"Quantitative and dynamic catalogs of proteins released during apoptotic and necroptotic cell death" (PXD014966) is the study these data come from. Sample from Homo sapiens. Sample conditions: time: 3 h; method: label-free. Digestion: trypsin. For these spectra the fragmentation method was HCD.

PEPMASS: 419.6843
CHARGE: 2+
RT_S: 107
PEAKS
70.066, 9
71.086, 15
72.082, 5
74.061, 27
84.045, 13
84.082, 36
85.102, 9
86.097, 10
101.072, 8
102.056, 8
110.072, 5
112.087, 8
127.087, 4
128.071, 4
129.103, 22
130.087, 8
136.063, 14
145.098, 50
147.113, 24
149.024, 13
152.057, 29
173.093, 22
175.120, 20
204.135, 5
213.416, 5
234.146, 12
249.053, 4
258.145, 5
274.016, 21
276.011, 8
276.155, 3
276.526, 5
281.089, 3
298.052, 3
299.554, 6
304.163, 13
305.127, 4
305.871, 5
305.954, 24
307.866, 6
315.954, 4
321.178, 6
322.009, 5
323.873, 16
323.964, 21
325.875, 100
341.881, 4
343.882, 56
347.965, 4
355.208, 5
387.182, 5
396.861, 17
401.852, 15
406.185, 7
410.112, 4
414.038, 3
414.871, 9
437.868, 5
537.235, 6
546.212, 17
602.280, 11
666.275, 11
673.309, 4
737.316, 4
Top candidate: TAEM(ox)NEK - very high
Modifications: oxidation on M4; Calculated mass: 837.3538 Da; Source protein: SWI/SNF-related matrix-associated actin-dependent regulator of chromatin subfamily A member 5 (SMARCA5, O60264); Observed mass: 837.354 Da; Residues the ladder does not order: M4-N5
Assignments: 145.098 -> a_2; 84.082 -> imm K-17; 74.061 -> a_1; 147.113 -> y_1; 129.103 -> y_1-18; 173.093 -> b_2; 84.045 -> imm E-18; 602.280 -> y_5-64; 666.275 -> y_5; 102.056 -> imm E; 130.087 -> y_1-17; 537.235 -> y_4; 258.145 -> y_2-18; 737.316 -> y_6; 276.155 -> y_2